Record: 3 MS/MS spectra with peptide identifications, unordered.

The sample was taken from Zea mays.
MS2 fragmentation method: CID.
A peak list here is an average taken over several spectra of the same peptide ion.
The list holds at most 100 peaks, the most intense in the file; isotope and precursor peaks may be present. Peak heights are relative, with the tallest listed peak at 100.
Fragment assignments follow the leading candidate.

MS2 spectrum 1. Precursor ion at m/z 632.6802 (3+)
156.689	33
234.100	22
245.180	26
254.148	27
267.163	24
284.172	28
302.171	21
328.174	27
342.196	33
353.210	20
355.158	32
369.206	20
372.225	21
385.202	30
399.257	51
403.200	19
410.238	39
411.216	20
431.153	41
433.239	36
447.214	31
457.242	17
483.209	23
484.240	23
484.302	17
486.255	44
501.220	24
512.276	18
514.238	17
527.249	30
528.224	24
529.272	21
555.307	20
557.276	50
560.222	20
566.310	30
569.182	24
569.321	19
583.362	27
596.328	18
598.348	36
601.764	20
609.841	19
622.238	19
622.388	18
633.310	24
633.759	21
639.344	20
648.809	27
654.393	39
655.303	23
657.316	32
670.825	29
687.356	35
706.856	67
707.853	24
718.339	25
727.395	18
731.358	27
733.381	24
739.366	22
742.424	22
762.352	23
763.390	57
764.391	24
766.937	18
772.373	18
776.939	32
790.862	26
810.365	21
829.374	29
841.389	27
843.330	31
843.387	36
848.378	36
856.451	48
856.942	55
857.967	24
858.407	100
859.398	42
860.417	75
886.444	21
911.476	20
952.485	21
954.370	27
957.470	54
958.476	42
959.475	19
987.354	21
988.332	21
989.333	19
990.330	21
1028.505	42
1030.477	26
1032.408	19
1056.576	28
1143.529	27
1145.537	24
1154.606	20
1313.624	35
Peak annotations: 284.172 is y2+ | 557.276 is y5+ | 858.407 is y8+ | 957.470 is y9+ | 1028.505 is y10+ | 1143.529 is y11+ | 1313.624 is y13+ | 657.316 is y13++ | 706.856 is y14++ | 763.390 is y15++ | 856.451 is y17++ | 484.302 is b5+ | 583.362 is b6+ | 841.389 is y8-NH3+ | 648.809 is y13-NH3++ | 254.148 is b3-H2O+ | 353.210 is b4-H2O+ | 622.388 is b7-H2O+ | 385.202 is int(VGID) | 399.257 is int(SVLV) | 856.942 is y17++ iso1 | 859.398 is y8+ iso1 | 958.476 is y9+ iso1 | 959.475 is y9+ iso2
Proposed sequence: AISVLVGIDAVSVDMAAHK [confident, 99%]
Modified residues: none | Formula: C83H142N22O26S | Order taken from the database: A1-I2, S3-V4, G7-I8, S12-D14, M15-A17, H18-K19

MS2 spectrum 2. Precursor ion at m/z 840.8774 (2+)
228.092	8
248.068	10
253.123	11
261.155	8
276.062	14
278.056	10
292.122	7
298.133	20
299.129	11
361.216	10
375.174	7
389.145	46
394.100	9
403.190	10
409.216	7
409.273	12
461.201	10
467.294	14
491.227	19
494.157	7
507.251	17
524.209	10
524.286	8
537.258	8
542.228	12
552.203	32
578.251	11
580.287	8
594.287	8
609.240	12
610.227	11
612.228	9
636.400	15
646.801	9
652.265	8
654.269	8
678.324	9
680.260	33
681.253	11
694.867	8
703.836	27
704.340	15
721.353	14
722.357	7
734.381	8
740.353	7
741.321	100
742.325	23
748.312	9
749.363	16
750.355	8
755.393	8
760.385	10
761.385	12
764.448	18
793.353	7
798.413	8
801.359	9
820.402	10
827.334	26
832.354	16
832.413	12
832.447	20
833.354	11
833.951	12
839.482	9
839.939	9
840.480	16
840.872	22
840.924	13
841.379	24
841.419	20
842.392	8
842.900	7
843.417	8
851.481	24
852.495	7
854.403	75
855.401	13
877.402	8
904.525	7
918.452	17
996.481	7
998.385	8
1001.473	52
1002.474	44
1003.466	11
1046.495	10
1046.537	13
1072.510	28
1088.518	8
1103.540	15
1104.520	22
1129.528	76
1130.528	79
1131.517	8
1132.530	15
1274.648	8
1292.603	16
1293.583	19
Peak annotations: 253.123 is y2+ | 491.227 is y4+ | 578.251 is y5+ | 741.321 is y6+ | 854.403 is y7+ | 1001.473 is y8+ | 1072.510 is y9+ | 1129.528 is y10+ | 1292.603 is y11+ | 646.801 is y11++ | 276.062 is b2+ | 389.145 is b3+ | 552.203 is b4+ | 609.240 is b5+ | 680.260 is b6+ | 827.334 is b7+ | 248.068 is a2+ | 524.209 is a4+ | 652.265 is a6+ | 832.354 is parent-NH3++ | 840.872 is parent++ | 292.122 is int(YGA) | 681.253 is b6+ iso1 | 742.325 is y6+ iso1 | 841.379 is parent++ iso1 | 855.401 is y7+ iso1 | 1002.474 is y8+ iso1 | 1003.466 is y8+ iso2 | 1130.528 is y10+ iso1 | 1131.517 is y10+ iso2
Proposed sequence: DC(cam)LYGAFIYSTHPH [confident, 99%]
Modified residues: carbamidomethylation on C2 | Formula: C77H105N19O22S | Order taken from the database: D1-C2, T11-H12, P13-H14

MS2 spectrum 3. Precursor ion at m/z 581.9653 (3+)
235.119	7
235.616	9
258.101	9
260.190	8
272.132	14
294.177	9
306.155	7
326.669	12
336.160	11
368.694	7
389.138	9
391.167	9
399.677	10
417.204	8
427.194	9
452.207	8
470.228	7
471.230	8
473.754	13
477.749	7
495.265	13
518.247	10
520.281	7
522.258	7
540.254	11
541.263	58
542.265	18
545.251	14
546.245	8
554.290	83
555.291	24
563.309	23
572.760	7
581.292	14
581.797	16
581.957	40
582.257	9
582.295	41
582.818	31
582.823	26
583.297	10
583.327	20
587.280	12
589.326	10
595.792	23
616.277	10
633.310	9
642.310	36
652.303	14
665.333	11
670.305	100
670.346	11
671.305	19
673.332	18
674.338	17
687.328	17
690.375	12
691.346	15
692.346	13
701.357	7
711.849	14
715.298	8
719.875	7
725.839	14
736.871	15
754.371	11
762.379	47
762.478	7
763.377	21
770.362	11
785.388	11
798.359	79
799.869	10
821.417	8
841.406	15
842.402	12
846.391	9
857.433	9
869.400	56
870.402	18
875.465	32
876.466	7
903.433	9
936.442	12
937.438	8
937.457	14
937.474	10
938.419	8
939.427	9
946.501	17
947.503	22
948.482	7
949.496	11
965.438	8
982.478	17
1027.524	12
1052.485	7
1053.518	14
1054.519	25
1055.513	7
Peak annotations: 294.177 is y2+ | 554.290 is y4+ | 691.346 is y5+ | 762.379 is y6+ | 875.465 is y7+ | 946.501 is y8+ | 473.754 is y8++ | 736.871 is y13++ | 272.132 is b2+ | 470.228 is b4+ | 235.616 is b4++ | 541.263 is b5+ | 670.305 is b6+ | 798.359 is b7+ | 869.400 is b8+ | 982.478 is b9+ | 1053.518 is b10+ | 595.792 is b11++ | 725.839 is b13++ | 652.303 is b6-H2O+ | 391.167 is b7-NH3++ | 587.280 is b11-NH3++ | 642.310 is a6+ | 770.362 is a7+ | 841.406 is a8+ | 581.957 is parent+++ | 235.119 is int(HP) | 258.101 is int(EQ) | 306.155 is int(AHP) | 545.251 is int(HPYF) | 542.265 is b5+ iso1 | 546.245 is int(HPYF) iso1 | 555.291 is y4+ iso1 | 582.295 is parent+++ iso1 | 671.305 is b6+ iso1 | 692.346 is y5+ iso1 | 763.377 is y6+ iso1 | 842.402 is a8+ iso1 | 870.402 is b8+ iso1 | 876.466 is y7+ iso1
Proposed sequence: DRPTAEQALAHPYFK [confident, 99%]
Modified residues: none | Formula: C79H118N22O23 | Order taken from the database: D1-R2, P3-T4, P12-Y13, F14-K15